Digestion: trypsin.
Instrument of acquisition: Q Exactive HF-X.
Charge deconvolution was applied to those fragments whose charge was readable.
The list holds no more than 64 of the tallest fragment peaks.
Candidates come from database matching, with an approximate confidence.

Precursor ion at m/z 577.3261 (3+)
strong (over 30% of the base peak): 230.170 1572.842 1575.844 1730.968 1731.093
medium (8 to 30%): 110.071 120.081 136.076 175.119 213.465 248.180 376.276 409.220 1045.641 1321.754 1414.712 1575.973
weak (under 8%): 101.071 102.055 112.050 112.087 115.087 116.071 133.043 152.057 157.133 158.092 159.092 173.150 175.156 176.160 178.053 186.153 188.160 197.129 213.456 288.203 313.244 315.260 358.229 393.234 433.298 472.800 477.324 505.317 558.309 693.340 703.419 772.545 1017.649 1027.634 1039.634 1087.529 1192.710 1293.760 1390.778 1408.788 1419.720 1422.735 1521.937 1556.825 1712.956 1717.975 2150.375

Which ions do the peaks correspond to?
y1 +R (175.119); y3 +SF (409.220); b6(2+) (472.800); b7 +T (1045.641); b8 +F (1192.710); b9 +E (1321.754); b10 +S (1408.788); y1-NH3 (158.092); b7-H2O (1027.634); b10-H2O (1390.778); a7 (1017.649); a9 (1293.760); imm(E) (102.055); imm(R-NH3) (112.087); imm(F) (120.081); cleaved tag (230.170)

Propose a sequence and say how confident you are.
(+229.16)-GK(+229.16)GVGSTFESFR
Probability correct: 99%
Other candidates: none found

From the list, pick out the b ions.
b6, b7, b8, b9 and b10.

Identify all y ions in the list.
y1 and y3.